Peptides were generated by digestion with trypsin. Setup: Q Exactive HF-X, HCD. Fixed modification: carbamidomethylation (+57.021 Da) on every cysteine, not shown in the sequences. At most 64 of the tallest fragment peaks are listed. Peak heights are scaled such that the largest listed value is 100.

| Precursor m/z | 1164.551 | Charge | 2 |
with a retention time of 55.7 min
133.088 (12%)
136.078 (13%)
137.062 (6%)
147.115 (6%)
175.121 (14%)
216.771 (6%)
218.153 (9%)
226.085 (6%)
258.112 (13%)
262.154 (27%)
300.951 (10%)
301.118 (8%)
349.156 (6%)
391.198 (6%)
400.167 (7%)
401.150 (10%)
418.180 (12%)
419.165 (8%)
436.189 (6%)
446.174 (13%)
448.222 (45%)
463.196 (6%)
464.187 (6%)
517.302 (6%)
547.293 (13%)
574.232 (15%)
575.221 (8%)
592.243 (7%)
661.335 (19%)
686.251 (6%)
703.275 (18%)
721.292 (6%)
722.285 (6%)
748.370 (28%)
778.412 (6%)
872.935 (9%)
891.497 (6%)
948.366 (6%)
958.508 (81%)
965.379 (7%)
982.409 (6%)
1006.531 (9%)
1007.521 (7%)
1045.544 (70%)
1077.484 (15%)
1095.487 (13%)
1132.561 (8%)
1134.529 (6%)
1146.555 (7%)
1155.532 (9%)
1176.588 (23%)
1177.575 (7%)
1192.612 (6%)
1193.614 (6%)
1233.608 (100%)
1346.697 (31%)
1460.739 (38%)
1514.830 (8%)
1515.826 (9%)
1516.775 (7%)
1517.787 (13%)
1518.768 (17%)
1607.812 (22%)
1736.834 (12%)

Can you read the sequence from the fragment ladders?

Charge 2+ and m/z 1164.551 put the neutral mass of the precursor at 2327.087 Da.

In the y series, reading runs from the C-terminus and begins at water plus a proton (19.018):
y1 175.121: +156.103 = R
y2 262.154: +87.033 = S
y3 391.198: +129.044 = E
y4 448.222: +57.024 = G
y5 547.293: +99.071 = V
y6 661.335: +114.042 = N
y7 748.370: +87.035 = S
y9 958.508: +210.138 = a gap (could be L/I + P, in either order)
y10 1045.544: +87.036 = S
y11 1176.588: +131.044 = M
y12 1233.608: +57.020 = G
y13 1346.697: +113.089 = L/I
y14 1460.739: +114.042 = N
y15 1607.812: +147.073 = F
From the final y ion to the whole peptide (MH+): 720.28 = a gap, not read here

Starting from a proton (1.007), the b series reads from the N-terminus:
b 301.118: +300.111 = a gap (could be H + Y, or N + W, in either order)
b 464.187: +163.069 = Y
b 592.243: +128.056 = Q
b 721.292: +129.049 = E
b 982.409: +261.117 = a gap (could be F + N, in either order)
b 1095.487: +113.078 = L/I

What the steps support is [300.111 Da]YQEFNLGMS[210.138 Da]SNVGESR; they leave the rest open. Read L as L or I.

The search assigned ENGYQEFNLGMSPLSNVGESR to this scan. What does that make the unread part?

- ENG: calculated 300.107, observed 300.111
- PL: calculated 210.137, observed 210.138
Peptide mass: 2327.049 Da (calculated).

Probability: 99%
Annotated peaks: 175.121 y1, 262.154 y2, 391.198 y3, 448.222 y4, 547.293 y5, 661.335 y6, 748.370 y7, 958.508 y9, 1045.544 y10, 1176.588 y11, 1233.608 y12, 1346.697 y13, 1460.739 y14, 1607.812 y15, 1736.834 y16, 301.118 b3, 464.187 b4, 592.243 b5, 721.292 b6, 982.409 b8, 1095.487 b9, 226.085 b2-H2O, 446.174 b4-H2O, 574.232 b5-H2O, 575.221 b5-NH3, 703.275 b6-H2O, 965.379 b8-NH3, 1077.484 b9-H2O, 436.189 a4, 1155.532 parent-H2O(2+), 258.112 QE internal, 349.156 GYQ internal, 136.078 immonium Y